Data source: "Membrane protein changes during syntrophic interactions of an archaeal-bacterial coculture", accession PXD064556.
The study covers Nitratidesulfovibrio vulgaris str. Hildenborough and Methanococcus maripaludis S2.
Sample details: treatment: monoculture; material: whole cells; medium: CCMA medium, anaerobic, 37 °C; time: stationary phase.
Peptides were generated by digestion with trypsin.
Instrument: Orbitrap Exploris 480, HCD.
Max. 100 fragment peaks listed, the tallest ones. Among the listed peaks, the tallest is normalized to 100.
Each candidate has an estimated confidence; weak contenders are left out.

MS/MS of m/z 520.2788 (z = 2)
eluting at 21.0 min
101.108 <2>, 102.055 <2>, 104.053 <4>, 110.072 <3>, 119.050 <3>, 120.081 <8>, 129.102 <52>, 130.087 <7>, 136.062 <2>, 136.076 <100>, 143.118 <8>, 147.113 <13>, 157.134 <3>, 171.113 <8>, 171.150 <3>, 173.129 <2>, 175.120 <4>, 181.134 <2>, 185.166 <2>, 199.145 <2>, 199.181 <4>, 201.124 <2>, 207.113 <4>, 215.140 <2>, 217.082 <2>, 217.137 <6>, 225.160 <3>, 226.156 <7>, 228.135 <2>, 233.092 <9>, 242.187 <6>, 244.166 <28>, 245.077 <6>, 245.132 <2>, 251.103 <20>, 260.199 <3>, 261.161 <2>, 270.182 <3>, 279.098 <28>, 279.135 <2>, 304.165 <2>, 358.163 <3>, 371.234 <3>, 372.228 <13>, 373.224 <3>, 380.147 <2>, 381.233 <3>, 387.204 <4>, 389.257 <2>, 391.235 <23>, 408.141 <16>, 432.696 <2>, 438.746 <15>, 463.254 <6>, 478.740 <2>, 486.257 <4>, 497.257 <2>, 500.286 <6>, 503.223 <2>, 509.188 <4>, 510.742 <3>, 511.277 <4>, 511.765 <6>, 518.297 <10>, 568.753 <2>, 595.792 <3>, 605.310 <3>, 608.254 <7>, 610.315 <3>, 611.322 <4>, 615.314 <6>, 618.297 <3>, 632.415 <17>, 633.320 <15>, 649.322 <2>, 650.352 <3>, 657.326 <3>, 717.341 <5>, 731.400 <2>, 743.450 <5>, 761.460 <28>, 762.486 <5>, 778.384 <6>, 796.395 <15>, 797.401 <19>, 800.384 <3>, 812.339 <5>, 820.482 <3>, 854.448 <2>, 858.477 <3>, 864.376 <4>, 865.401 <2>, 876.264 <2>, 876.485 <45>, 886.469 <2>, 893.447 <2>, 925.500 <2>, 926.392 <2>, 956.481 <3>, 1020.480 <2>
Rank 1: YDELKFPK (prob. 99%)
Theoretical neutral mass: 1038.5386 Da; Mass error: +4.3 ppm; Cleavages seen: 6 of 7; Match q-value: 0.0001; Protein's organism: Methanococcus maripaludis; Measured neutral mass: 1038.543 Da; Residues whose order the peaks leave open: L4-K5
Peak annotations:
101.108	imm K
102.055	imm E
120.081	imm F
129.102	y1-H2O
130.087	y1-NH3
136.076	imm Y
147.113	y1
217.082	int. DE-CO
226.156	y2-H2O
242.187	int. LK
244.166	y2
245.077	int. DE
251.103	a2
279.098	b2
358.163	int. DEL
372.228	y6-H2O 2+
373.224	y3-H2O
380.147	a3
381.233	y6 2+
389.257	int. LKF
391.235	y3
408.141	b3
438.746	y7 2+
486.257	int. DELK
511.277	prec-H2O 2+
511.765	prec-NH3 2+
518.297	int. ELKF
632.415	y5
649.322	b5
743.450	y6-H2O
761.460	y6
778.384	b6-H2O
796.395	b6
858.477	y7-H2O
876.485	y7
893.447	b7